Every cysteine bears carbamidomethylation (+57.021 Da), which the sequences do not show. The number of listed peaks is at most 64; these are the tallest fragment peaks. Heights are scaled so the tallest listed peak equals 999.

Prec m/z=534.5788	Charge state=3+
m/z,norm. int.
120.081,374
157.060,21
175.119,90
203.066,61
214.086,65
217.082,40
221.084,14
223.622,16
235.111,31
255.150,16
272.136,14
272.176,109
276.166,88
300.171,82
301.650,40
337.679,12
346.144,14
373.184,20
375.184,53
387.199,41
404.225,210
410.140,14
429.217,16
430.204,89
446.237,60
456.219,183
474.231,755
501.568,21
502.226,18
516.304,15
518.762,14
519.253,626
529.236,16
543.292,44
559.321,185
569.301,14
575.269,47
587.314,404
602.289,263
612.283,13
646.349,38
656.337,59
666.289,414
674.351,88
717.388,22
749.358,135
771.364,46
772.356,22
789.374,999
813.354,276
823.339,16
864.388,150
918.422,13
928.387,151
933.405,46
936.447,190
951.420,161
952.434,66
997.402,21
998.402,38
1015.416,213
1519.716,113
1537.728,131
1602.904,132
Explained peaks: 175.119 [y1] | 276.166 [y2] | 404.225 [y3] | 519.253 [y4] | 666.289 [y5] | 813.354 [y6] | 928.387 [y7] | 1015.416 [y8] | 272.136 [b2] | 373.184 [b3] | 474.231 [b4] | 587.314 [b5] | 674.351 [b6] | 337.679 [b6^2] | 789.374 [b7] | 936.447 [b8] | 387.199 [y3-NH3] | 502.226 [y4-NH3] | 602.289 [y5-CH4SO] | 749.358 [y6-CH4SO] | 864.388 [y7-CH4SO] | 951.420 [y8-CH4SO] | 997.402 [y8-H2O] | 998.402 [y8-NH3] | 456.219 [b4-H2O] | 569.301 [b5-H2O] | 656.337 [b6-H2O] | 771.364 [b7-H2O] | 772.356 [b7-NH3] | 918.422 [b8-H2O] | 446.237 [a4] | 559.321 [a5] | 646.349 [a6] | 203.066 [int(SD)] | 217.082 [int(DT)] | 410.140 [int(DFM[Oxidation])] | 120.081 [imm(F)]
Proposed peptide: RDTTISDFM[Oxidation]DQTR
Posterior probability: 99%
Competing matches: n/a
Molecular formula: C64H104N20O26S
Precursor error: -0.4 ppm
Share of listed intensity explained: 84%
Cleavages seen: 11 of 12
From protein: E3 SUMO-protein ligase RanBP2-like (LOC113492734, A0A7E5VD10)
Location: 844-856
Species: Trichoplusia ni
Precursor neutral mass: 1600.715 Da

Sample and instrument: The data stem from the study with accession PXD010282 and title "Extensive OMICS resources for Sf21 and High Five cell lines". Organisms in this study: Spodoptera frugiperda and Trichoplusia ni. Recorded for this sample: strain: High Five; material: cells; extract: tryptic peptides, high pH reversed-phase prefractionated; method: MaxQuant Andromeda peak list, HCD FTMS. Proteolytic enzyme: trypsin. Charge deconvolution was applied to those fragments whose charge was readable.